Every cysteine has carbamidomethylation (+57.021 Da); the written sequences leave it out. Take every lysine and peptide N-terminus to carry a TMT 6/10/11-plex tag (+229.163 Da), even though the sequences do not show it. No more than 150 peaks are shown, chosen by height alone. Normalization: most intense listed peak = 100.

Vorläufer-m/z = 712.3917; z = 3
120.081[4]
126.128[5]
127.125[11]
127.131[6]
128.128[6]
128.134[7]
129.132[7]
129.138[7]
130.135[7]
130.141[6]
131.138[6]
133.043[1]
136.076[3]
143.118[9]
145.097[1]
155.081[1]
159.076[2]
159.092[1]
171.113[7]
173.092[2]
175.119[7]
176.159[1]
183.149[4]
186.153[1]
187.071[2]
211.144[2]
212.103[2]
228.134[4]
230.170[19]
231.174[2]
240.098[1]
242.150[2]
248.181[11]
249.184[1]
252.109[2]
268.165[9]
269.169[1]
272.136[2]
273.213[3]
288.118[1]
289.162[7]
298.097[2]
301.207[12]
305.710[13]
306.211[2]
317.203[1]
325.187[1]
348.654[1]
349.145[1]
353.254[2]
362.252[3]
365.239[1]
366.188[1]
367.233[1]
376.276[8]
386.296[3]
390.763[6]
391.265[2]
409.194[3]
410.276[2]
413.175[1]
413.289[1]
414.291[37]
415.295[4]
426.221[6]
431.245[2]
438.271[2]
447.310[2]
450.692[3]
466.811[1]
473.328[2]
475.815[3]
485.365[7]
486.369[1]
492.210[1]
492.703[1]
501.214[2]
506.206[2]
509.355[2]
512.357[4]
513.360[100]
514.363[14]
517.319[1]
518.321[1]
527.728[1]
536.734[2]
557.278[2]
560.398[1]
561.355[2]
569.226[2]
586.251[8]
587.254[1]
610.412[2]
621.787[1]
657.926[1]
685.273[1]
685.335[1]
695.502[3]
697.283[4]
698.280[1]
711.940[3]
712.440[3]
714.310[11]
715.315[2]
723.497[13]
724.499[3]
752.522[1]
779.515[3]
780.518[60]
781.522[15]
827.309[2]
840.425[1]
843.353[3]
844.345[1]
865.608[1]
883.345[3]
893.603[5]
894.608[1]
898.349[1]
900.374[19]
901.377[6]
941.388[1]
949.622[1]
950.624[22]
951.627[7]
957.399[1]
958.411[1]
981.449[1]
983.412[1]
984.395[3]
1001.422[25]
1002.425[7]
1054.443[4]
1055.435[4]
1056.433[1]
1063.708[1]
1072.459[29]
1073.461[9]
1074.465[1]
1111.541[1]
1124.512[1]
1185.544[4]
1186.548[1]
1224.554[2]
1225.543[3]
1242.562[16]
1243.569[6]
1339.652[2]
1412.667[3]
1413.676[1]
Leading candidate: ALVPLGIGIATGEQCHNR
Estimated confidence: secure, 99%
Mass error: +0.6 ppm
Share of listed intensity explained: 85%
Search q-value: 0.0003
Protein: Mitochondrial enolase superfamily member 1 (ENOSF1, Q7L5Y1)
Protein positions: 293-310
Residues whose order the peaks leave open: none
Interpreted peaks: 513.360 b3, 780.518 b6, 414.291 b2, 1072.459 y9, 1001.422 y8, 950.624 b8, 900.374 y7, 230.170 cleaved tag, 1242.562 y11, 781.522 b6 13C, 514.363 b3 13C, 723.497 b5, 301.207 b1, 127.125 tag reporter, 714.310 y5, 1073.461 y9 13C, 143.118 LG-CO internal, 268.165 PLG internal, 586.251 y4, 485.365 a3, 175.119 y1, 129.132 tag reporter, 1002.425 y8 13C, 951.627 b8 13C, 289.162 y2, 130.135 tag reporter, 128.134 tag reporter, 171.113 LG internal, 129.138 tag reporter, 130.141 tag reporter, 127.131 tag reporter, 426.221 y3, 128.128 tag reporter, 1243.569 y11 13C, 901.377 y7 13C, 131.138 tag reporter, 126.128 tag reporter, 893.603 b7, 1055.435 y9-NH3, 183.149 PL-CO internal, 1185.544 y10, 415.295 b2 13C, 1054.443 y9-H2O, 697.283 y5-NH3, 228.134 GIG internal, 984.395 y8-NH3, 843.353 y6, 386.296 a2, 273.213 a1, 724.499 b5 13C, 450.692 y7++, 1225.543 y11-NH3, 409.194 y3-NH3, 1412.667 y13, 883.345 y7-NH3, 695.502 a5, 252.109 HN internal, 536.734 y9++, 501.214 y8++, 610.412 b4, 272.136 y2-NH3, 1224.554 y11-H2O, 211.144 PL internal, 231.174 cleaved tag 13C, 298.097 CH internal, 715.315 y5 13C, 438.271 PLGIG internal, 569.226 y4-NH3, 187.071 GE internal, 159.076 TG internal, 173.092 AT internal, 242.150 GIA internal, 1186.548 y10 13C, 492.210 y8-H2O++, 1074.465 y9 13C2, 865.608 a7, 413.175 y6-H2O++, 621.787 y11++, 1063.708 b9, 983.412 y8-H2O, 527.728 y9-H2O++, 1056.433 y9-NH3 13C, 1413.676 y13 13C, 367.233 VPLG internal, 486.369 a3 13C, 288.118 TGE internal, 587.254 y4 13C, 752.522 a6, 145.097 AT-CO internal, 349.145 y5-NH3++, 894.608 b7 13C, 155.081 AT-H2O internal, 492.703 y8-NH3++, 133.043 imm C(cam), 269.169 PLG internal 13C
Probably mixed in: FNWYVDGVEVHNAK, charge 3, m/z 712.71; its peaks: 376.276 y1, 447.310 y2, 561.355 y3, 840.425 b4, 1111.541 b7, 1339.652 b9

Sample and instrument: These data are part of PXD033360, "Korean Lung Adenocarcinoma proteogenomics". The origin of the sample is Homo sapiens. Sample conditions: material: lung tissue; clinical group: never-smoker lung adenocarcinoma without EGFR or ALK alteration; extract: tryptic peptides, high-pH reversed-phase fraction, global proteome; fraction: 22. Proteolysis: trypsin. MS/MS on Q Exactive, fragmentation by HCD.